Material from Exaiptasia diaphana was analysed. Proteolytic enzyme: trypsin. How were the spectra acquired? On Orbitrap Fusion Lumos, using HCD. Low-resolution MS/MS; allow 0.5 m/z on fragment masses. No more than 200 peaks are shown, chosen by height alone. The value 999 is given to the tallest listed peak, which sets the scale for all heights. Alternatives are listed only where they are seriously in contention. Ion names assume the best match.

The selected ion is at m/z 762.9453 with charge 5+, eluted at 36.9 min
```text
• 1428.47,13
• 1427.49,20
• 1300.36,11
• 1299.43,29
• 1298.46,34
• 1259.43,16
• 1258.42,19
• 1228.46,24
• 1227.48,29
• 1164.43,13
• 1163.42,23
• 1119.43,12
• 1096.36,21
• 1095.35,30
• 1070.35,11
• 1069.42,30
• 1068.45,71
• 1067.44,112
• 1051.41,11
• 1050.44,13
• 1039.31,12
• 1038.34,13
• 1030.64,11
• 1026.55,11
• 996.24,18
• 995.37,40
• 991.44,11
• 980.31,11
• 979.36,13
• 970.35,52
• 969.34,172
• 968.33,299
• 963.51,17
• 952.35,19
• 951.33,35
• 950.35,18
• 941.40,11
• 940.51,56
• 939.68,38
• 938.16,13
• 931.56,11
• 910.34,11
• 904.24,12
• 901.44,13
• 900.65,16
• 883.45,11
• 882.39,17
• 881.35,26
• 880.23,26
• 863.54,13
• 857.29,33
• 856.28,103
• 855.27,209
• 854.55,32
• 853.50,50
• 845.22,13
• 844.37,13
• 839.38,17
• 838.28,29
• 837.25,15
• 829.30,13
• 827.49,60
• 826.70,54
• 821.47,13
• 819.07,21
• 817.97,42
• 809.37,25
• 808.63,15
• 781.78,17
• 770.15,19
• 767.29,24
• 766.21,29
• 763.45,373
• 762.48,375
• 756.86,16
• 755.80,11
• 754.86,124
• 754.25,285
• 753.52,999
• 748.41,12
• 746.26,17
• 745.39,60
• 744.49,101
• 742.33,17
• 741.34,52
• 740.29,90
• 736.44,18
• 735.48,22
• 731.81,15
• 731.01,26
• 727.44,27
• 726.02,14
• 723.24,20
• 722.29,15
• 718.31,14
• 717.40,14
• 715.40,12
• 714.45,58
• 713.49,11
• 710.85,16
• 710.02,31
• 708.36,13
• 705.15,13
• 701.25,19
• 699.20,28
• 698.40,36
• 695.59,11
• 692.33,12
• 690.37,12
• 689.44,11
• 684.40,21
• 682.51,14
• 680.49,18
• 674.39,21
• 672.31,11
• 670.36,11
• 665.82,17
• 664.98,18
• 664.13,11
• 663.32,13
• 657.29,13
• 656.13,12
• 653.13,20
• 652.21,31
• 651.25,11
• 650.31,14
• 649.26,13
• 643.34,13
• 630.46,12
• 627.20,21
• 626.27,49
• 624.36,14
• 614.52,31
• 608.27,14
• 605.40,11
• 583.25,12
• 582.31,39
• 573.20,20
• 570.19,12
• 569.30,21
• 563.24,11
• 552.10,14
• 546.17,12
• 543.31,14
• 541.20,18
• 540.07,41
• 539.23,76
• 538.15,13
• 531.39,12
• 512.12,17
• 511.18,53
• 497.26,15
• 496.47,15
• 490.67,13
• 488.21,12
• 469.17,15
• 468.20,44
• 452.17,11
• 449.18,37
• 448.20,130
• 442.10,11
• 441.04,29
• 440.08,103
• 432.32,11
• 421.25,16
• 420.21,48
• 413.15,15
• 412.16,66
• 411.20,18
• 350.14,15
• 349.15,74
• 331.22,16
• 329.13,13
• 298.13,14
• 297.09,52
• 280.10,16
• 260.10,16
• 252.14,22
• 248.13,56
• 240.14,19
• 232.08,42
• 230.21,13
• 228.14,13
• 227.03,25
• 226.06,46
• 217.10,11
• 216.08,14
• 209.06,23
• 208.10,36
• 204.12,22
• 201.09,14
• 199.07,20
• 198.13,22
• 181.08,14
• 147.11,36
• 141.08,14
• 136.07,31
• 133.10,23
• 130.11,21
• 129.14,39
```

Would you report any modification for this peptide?
Yes, oxidation on M5.

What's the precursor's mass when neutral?
3809.690 Da = 5 × (m/z − 1.00728).

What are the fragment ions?
y1 +K 147.11, y2 +G 204.12, y6 684.40, y13 1427.49, b10 1163.42, b14++ 753.52, y9-NH3 968.33, b14-H2O++ or b6-NH3 744.49, y9-NH3 iso1 969.34, b10 iso1 1164.43, y13 iso1 1428.47

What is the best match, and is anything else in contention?
RKEEM(ox)AETATPSASEAVQPEPQPDETGEDHDVEGK, probability 98%